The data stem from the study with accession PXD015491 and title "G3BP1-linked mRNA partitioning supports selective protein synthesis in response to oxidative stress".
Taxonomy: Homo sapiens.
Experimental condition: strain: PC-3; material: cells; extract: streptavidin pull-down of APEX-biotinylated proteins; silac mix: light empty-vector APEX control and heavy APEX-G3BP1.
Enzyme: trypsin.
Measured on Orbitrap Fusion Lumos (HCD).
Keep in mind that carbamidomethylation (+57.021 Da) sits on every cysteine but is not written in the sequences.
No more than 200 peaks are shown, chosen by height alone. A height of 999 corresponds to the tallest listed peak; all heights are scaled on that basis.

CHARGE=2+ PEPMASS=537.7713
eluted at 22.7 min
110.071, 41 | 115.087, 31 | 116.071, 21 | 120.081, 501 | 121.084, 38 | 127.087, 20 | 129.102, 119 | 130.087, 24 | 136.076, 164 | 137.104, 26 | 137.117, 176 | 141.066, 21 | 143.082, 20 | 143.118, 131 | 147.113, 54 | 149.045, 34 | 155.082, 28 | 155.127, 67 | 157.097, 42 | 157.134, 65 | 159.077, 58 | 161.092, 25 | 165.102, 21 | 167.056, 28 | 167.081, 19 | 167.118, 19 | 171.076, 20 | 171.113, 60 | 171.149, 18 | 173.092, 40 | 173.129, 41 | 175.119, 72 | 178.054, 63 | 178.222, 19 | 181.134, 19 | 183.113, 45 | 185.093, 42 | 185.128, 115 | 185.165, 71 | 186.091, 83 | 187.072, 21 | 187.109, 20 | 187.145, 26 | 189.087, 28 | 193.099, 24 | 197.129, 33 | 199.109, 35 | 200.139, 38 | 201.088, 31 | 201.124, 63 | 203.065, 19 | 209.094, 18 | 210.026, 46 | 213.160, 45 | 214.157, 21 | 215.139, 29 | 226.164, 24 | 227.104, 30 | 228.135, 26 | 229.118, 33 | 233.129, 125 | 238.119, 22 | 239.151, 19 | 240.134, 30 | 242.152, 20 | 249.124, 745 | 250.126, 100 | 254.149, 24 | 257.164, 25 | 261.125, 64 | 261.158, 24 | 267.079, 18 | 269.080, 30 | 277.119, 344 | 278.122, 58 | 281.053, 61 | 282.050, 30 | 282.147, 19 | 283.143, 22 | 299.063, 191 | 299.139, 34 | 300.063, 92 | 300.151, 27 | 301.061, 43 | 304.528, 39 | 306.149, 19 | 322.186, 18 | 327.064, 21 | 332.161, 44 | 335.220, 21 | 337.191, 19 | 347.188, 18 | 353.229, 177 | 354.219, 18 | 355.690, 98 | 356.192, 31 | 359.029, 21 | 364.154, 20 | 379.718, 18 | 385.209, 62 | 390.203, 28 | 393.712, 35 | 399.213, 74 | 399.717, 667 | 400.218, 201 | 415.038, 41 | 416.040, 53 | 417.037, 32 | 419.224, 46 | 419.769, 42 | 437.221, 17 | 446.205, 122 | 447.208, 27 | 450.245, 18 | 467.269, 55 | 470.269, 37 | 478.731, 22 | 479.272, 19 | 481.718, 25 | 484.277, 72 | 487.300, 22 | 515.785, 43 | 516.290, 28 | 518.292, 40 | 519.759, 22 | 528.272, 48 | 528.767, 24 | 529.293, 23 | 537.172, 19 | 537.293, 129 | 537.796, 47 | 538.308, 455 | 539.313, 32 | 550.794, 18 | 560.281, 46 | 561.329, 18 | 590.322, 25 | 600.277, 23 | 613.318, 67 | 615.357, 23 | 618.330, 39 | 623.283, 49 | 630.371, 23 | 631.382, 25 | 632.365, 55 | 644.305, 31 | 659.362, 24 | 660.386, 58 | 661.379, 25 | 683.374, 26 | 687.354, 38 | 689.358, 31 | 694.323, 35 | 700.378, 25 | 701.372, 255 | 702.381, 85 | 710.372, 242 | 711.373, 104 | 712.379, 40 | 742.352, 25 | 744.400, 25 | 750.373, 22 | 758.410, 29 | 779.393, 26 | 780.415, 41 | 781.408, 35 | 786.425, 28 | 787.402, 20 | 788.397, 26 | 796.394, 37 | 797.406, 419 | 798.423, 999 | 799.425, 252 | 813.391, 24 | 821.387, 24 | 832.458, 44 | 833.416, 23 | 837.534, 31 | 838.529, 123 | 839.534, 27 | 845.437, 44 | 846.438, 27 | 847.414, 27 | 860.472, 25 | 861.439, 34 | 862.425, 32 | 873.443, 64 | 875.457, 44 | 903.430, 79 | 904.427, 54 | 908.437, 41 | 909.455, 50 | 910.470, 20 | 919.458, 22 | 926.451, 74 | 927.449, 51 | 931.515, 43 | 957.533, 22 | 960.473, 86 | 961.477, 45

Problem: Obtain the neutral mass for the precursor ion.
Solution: Neutral mass: 1073.528 Da; formula: (m/z − 1.00728) × 2.

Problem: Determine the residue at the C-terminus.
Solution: K (lysine).

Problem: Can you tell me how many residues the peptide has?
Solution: The peptide is 9 residues long.

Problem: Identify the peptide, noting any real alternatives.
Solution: FEPYANPTK[+8.0142]
P(correct): 98%

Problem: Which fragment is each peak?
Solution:
y1	155.13
y3	353.23
y4	467.27
y6	701.37
y7	798.42
y7^2+	399.72
b2	277.12
y1-H2O	137.12
y2-NH3	239.15
y3-H2O	335.22
y4-NH3	450.25
y7-H2O	780.42
y8-H2O	909.46
a2	249.12
precursor-H2O^2+	528.77
int PT-CO	171.11
int PT	199.11
int EP-H2O	209.09
int EP	227.10
int PY-CO	233.13
int PY	261.13
int ANP	283.14
int PYA	332.16
int PYAN	446.21
int PYANPT	644.31
imm(F)	120.08
imm(Y)	136.08
imm(F) isotope	121.08
a2 isotope	250.13
b2 isotope	278.12
y7^2+ isotope	400.22
int PYAN isotope	447.21
y6 isotope	702.38
y7 isotope	799.43

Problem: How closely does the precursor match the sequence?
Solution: The error is +0.7 ppm relative to the theoretical m/z of 537.7709.